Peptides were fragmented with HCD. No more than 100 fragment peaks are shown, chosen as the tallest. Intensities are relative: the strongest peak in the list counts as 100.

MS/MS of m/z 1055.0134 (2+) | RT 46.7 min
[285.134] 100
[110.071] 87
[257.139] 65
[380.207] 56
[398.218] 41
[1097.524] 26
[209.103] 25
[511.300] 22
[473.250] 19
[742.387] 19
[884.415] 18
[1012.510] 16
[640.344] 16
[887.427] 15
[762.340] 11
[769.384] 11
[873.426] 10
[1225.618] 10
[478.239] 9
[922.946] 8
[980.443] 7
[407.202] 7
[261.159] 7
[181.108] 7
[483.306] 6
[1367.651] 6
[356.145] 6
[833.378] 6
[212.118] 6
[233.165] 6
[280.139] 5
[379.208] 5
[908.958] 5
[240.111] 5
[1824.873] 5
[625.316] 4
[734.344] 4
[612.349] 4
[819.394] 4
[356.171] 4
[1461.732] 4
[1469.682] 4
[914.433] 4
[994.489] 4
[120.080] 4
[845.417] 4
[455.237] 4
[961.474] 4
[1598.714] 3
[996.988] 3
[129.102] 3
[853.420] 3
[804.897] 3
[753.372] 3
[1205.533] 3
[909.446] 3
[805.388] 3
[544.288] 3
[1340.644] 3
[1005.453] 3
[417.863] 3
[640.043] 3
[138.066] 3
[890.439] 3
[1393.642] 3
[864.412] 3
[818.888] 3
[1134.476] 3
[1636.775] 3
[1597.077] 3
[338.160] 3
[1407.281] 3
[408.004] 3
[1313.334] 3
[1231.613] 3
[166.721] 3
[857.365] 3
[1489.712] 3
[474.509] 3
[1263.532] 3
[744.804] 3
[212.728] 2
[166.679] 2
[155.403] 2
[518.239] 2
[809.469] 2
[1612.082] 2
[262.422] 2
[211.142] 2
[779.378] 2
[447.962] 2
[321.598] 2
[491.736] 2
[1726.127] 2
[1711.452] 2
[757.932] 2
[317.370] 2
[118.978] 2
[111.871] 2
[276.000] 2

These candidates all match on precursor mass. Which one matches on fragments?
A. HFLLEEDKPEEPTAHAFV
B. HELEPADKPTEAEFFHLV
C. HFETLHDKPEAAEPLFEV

A, peptide HFLLEEDKPEEPTAHAFV. Count of matched b and y ions: 21 for A, 0 for B and 2 for C.

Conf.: 99%
Interpreted peaks:
m/z 110.071: imm(H)
m/z 120.080: imm(F)
m/z 181.108: AH-CO internal
m/z 209.103: AH internal
m/z 233.165: FL-CO internal
m/z 257.139: a2
m/z 261.159: FL internal
m/z 280.139: AHA internal
m/z 285.134: b2
m/z 356.145: PEE internal
m/z 356.171: HAF internal
m/z 380.207: b3-H2O
m/z 398.218: b3
m/z 407.202: PTAH internal
m/z 455.237: y4-H2O
m/z 473.250: y4
m/z 478.239: PTAHA internal
m/z 483.306: a4
m/z 491.736: y9-H2O++
m/z 511.300: b4
m/z 544.288: y5
m/z 612.349: a5
m/z 640.344: b5
m/z 742.387: y7
m/z 769.384: b6
m/z 818.888: b14++
m/z 819.394: b14++ 13C
m/z 853.420: y8-H2O
m/z 884.415: b7
m/z 887.427: b15++
m/z 914.433: b16-NH3++
m/z 922.946: b16++
m/z 994.489: b8-H2O
m/z 1012.510: b8
m/z 1097.524: y10
m/z 1225.618: y11
m/z 1340.644: y12
m/z 1367.651: b11
m/z 1469.682: y13
m/z 1598.714: y14
m/z 1636.775: b14
m/z 1824.873: y16